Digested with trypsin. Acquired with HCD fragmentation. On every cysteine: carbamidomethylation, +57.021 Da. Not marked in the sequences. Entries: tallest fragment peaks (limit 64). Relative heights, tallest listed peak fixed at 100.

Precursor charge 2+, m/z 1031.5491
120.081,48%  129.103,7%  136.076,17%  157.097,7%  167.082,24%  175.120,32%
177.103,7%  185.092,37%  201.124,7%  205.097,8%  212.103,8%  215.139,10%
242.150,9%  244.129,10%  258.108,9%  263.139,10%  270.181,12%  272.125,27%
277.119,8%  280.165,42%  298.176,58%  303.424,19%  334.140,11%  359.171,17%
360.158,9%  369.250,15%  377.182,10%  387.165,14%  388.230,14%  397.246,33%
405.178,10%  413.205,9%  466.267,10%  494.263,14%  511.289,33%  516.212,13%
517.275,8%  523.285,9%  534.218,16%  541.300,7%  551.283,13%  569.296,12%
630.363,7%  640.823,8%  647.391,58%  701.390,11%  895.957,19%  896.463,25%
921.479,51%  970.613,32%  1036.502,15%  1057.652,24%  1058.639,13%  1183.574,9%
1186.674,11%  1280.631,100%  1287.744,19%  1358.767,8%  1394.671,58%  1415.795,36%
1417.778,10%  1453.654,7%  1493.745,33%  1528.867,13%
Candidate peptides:
- EAGFEIGATESPIIPLYVR (confidence 99%)
Elemental formula: C95H148N22O29
Monoisotopic mass: 2061.0783 Da
Mass error: +2.6 ppm
Order not fixed by the main ion series: E1-G3, P12-I14, P15-V18
Interpreted peaks: 647.39 = y5 | 298.18 = int SPI | 120.08 = immonium F | 280.17 = int SPI-H2O | 1415.80 = y13 | 175.12 = y1 | 970.61 = y8 | 1057.65 = y9 | 1287.74 = y11 | 136.08 = immonium Y | 534.22 = b5 | 387.17 = b4-H2O | 1528.87 = y14 | 516.21 = b5-H2O | 1186.67 = y10 | 334.14 = int GFE | 405.18 = b4 | 377.18 = a4 | 242.15 = int IGA | 258.11 = b3 | 1358.77 = y12 | 630.36 = y5-NH3